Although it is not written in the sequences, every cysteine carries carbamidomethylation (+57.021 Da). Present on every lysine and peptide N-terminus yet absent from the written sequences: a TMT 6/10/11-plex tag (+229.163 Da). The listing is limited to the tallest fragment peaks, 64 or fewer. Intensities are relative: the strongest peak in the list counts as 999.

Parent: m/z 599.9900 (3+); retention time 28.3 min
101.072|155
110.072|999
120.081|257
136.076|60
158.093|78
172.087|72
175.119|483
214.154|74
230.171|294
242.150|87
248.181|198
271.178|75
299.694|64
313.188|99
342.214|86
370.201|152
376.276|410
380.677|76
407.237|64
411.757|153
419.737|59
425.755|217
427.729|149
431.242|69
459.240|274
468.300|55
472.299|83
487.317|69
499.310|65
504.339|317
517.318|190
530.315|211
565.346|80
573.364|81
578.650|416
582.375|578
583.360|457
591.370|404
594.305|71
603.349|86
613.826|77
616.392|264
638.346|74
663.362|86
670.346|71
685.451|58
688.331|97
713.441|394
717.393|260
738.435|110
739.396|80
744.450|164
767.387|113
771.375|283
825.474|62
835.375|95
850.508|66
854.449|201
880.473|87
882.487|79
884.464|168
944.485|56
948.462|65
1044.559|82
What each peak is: 175.119 y1, 431.242 y3, 835.375 y6, 948.462 y7, 472.299 b2, 713.441 b4, 850.508 b5, 425.755 b5^2, 158.093 y1-NH3, 771.375 y6-CH4SO, 884.464 y7-CH4SO, 739.396 b10-H2O^2, 685.451 a4, 101.072 immonium Q, 110.072 immonium H, 230.171 cleaved tag
Ranked matches:
#1 LEQLHIM[Oxidation]QEQQR	0.99
Calculated monoisotopic mass: 1796.9406 Da | Intensity explained: 33% | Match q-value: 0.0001 | Protein match: SCY1-like protein 2 (Scyl2, A0A0G2JVC2) | Position in protein: 614-625 | Measured neutral mass: 1796.948 Da | Residues the ladder does not order: L1-E2, Q3-L4, M7-E9

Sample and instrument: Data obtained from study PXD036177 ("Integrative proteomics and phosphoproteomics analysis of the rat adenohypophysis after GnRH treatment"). Source species: Rattus norvegicus. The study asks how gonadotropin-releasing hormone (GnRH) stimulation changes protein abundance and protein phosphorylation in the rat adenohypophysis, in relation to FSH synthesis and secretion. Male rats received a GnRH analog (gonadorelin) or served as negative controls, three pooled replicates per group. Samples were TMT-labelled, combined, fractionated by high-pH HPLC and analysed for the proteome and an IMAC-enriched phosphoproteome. Experimental condition: material: adenohypophysis; multiplexed conditions: negative control and GnRH (gonadorelin) treated. Enzymatic digestion was performed using trypsin. The spectra come from Q Exactive HF, and fragmentation was by HCD.